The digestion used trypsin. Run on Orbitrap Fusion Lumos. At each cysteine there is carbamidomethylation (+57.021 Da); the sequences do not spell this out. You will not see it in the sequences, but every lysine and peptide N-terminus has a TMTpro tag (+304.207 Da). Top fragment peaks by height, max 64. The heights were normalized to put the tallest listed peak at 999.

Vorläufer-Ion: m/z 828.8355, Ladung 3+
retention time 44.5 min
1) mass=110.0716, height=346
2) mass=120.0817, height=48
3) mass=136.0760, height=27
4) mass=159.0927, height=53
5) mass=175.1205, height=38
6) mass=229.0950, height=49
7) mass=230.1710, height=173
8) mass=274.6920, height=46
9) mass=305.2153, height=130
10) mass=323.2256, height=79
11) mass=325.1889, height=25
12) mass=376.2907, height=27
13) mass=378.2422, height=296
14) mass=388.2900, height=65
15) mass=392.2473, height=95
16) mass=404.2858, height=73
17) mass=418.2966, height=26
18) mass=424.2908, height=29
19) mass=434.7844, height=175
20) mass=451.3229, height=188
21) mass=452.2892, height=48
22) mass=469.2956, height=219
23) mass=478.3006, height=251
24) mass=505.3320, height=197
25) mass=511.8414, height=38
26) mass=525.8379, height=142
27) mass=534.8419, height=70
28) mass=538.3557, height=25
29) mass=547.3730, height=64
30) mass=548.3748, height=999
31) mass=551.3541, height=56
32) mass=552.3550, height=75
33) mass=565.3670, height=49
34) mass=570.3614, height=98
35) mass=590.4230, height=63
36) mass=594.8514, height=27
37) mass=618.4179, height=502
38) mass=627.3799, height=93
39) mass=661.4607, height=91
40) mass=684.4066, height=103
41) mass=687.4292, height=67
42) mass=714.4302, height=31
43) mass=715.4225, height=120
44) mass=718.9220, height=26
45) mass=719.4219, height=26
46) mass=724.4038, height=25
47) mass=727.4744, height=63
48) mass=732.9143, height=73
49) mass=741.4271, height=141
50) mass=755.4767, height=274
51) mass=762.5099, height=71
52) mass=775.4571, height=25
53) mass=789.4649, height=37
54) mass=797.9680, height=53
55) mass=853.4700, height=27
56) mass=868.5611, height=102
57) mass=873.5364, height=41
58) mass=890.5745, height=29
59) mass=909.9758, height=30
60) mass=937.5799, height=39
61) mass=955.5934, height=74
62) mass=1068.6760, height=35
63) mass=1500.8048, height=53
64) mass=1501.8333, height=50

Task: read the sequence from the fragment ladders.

Precursor record: m/z 828.8355 | charge 3+ | neutral mass 2483.485 Da.

y series, read from the C-terminus, starting from water plus a proton (19.018):
y1 451.3229: +432.3051 = K(+304.21)
y2 548.3748: +97.0519 = P
y3 661.4607: +113.0859 = L/I
y4 762.5099: +101.0492 = T
y5 890.5745: +128.0646 = Q
Gap from the last y ion to MH+: 1593.92 = an unread stretch

b ladder, starting at 1.007 for a proton, read from the N-terminus:
b1 392.2473: +391.2400 = S with the terminal +304.21
b2 505.3320: +113.0847 = L/I
b3 618.4179: +113.0859 = L/I
b4 755.4767: +137.0588 = H
b5 868.5611: +113.0844 = L/I
b6 955.5934: +87.0323 = S
b7 1068.6760: +113.0826 = L/I

Between the cleavages of b 1068.6760 and y 890.5745, by the precursor mass: 526.25 = an unread stretch

From these steps alone: SLLHLSL[526.25 Da]QTLPK. L = Leu or Ile.

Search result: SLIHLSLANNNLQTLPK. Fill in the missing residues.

Gap 526.25 -> ANNNL (526.250)
Total: 2483.472 Da calculated, 2483.485 Da from the precursor.

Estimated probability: 0.99
Fragment matches: immonium H = 110.0716, internal-NN = 229.0950, y2++ = 274.6920, intact tag = 305.2153, b4++ = 378.2422, b1 = 392.2473, b5++ = 434.7844, y1 = 451.3229, b6-H2O++ = 469.2956, b6++ = 478.3006, b2 = 505.3320, b7-H2O++ = 525.8379, b7++ = 534.8419, y2 = 548.3748, b8++ = 570.3614, a3 = 590.4230, b3 = 618.4179, b9++ = 627.3799, y3 = 661.4607, b10++ = 684.4066, b11-NH3++ = 732.9143, b11++ = 741.4271, b4 = 755.4767, y4 = 762.5099, b12++ = 797.9680, b5 = 868.5611, y5-NH3 = 873.5364, y5 = 890.5745, b6-H2O = 937.5799, b6 = 955.5934, b7 = 1068.6760